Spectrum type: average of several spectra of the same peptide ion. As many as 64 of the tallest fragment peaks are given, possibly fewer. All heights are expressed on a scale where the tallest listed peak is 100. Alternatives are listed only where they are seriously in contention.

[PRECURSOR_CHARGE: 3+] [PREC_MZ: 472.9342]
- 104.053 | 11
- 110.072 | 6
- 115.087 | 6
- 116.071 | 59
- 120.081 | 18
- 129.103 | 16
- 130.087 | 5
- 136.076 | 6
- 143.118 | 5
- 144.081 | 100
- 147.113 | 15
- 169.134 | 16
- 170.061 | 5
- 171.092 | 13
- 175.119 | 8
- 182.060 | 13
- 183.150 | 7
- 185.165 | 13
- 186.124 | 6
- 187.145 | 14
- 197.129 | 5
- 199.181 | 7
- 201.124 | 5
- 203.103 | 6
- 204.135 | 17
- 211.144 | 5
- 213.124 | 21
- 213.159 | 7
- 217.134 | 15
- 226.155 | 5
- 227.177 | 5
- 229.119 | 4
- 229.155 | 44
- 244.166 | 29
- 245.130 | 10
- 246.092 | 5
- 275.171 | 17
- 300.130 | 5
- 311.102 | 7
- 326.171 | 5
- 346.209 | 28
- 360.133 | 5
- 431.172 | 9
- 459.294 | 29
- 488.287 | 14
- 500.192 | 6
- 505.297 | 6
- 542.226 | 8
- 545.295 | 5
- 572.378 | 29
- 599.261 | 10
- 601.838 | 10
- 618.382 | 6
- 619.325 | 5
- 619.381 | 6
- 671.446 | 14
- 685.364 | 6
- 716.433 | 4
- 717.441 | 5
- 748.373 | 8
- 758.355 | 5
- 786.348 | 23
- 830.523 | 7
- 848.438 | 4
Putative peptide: LNNAM(ox)SVVILAAGK (confident, 99%)
Modified residues: oxidation on M5; Monoisotopic mass: 1415.7806 Da; Bonds covered: 7 of 13; Source protein: Bifunctional protein GlmU (glmU, P0ACC7); Residues: 2-15; Protein's organism: Escherichia coli; Order not fixed by the main ion series: L1-V7
What each peak is: 104.05 = imm(M), 129.10 = y1-H2O+, 130.09 = y1-NH3+, 147.11 = y1+, 186.12 = y2-H2O+, 204.14 = y2+, 275.17 = y3+, 300.13 = int NNA, 346.21 = y4+, 459.29 = y5+, 572.38 = y6+, 671.45 = y7+

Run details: Taxon: Escherichia coli. The experiment used HCD for fragmentation.